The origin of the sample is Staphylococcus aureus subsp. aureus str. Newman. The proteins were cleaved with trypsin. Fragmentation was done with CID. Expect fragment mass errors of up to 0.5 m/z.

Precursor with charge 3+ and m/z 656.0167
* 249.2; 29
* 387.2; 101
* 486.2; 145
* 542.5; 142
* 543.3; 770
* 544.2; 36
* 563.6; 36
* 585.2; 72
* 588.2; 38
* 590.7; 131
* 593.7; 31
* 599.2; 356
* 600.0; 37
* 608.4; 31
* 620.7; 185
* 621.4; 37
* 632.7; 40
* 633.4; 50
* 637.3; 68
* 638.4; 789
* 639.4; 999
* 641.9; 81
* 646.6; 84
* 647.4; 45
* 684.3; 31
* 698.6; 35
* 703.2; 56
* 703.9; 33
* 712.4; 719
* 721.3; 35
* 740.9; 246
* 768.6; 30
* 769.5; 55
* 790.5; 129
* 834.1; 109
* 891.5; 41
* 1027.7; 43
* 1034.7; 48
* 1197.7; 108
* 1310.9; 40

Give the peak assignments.
387.2 -> y(3) +SDR[+10.0083], 486.2 -> y(4) +V, 543.3 -> y(5) +G, 769.5 -> y(7) +IL, 1034.7 -> b(9), 1197.7 -> b(10) +Y, 599.2 -> b(10)++, 712.4 -> b(12)++ +IL, 740.9 -> b(13)++ +G, 790.5 -> b(14)++ +V, 834.1 -> b(15)++ +S, 1027.7 -> y(9)-H2O, 590.7 -> b(10)-H2O++, 638.4 -> y(6)-H2O or b(6)-H2O, 639.4 -> y(6)-NH3 or b(6)-NH3, 544.2 -> y(5) M+1

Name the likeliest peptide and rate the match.
ALNQNDK[+8.0142]ELYILGVSDR[+10.0083] (99%)